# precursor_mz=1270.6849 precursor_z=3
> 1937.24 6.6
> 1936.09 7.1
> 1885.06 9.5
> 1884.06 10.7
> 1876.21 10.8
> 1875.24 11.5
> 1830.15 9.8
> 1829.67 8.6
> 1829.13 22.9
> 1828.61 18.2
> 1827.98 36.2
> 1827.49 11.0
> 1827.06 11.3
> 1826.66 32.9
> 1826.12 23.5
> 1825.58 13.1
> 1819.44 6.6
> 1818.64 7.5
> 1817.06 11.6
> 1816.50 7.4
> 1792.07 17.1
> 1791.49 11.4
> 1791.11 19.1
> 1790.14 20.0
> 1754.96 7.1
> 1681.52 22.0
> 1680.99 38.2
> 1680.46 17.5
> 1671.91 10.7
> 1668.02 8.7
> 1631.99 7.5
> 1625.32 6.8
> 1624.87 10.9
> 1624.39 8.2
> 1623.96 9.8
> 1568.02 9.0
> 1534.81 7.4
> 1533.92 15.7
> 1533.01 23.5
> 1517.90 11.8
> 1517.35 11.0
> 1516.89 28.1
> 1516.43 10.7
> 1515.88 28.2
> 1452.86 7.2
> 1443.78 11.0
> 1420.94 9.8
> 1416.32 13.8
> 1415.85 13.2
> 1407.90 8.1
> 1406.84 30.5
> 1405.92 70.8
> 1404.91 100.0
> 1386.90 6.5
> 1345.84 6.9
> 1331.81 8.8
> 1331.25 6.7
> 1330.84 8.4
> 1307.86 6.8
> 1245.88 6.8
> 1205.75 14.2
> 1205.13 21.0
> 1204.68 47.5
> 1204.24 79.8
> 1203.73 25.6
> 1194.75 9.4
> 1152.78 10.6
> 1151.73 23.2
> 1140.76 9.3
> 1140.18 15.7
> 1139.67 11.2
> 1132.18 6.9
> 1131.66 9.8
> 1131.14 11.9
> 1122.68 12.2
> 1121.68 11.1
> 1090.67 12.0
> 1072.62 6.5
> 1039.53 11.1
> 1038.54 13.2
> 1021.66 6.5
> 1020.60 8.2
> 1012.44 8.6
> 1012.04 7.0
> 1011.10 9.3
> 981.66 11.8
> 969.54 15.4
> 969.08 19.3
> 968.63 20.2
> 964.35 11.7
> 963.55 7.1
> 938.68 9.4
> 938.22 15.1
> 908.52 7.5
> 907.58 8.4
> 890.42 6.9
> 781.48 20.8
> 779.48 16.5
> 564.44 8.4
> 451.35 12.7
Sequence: [TMTpro]-FSLESLGISSLQTSEHGTVQPGETIQSQIK[TMTpro]
Estimated confidence: confident, 99%
Bond coverage: 17 of 29
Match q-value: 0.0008
Marked peaks: y1 (451.35); y2 (564.44); y4 (779.48); y5 (907.58); y7 (1121.68); y10 (1404.91); y11 (1533.01); y12 (1631.99); y14 (1790.14); y15++ (964.35); y18++ (1122.68); b4 (781.48); b6 (981.66); b7 (1038.54); b8 (1151.73); b13 (1668.02); b14 (1754.96); b15 (1884.06); b16++ (1011.10); b19++ (1139.67); b20++ (1203.73); b26++ (1516.43); b28++ (1623.96); b6-H2O (963.55); b11-H2O (1420.94); b20-H2O++ (1194.75); y6 or b7-H2O (1020.60); b7 isotope (1039.53); b8 isotope (1152.78); y10 isotope (1405.92); y11 isotope (1533.92); y14 isotope (1791.11); b15 isotope (1885.06)

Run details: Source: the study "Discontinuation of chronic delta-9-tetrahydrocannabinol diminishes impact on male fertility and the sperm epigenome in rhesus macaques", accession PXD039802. Taxonomy: Macaca mulatta. Sample conditions: run type: fraction series; material: seminal fluid; mixed conditions: pre-THC, moderate THC, heavy THC and post-discontinuation samples plus pooled reference. Digestion: trypsin. Acquisition was done on Orbitrap Fusion. Low-resolution MS/MS; allow 0.5 m/z on fragment masses.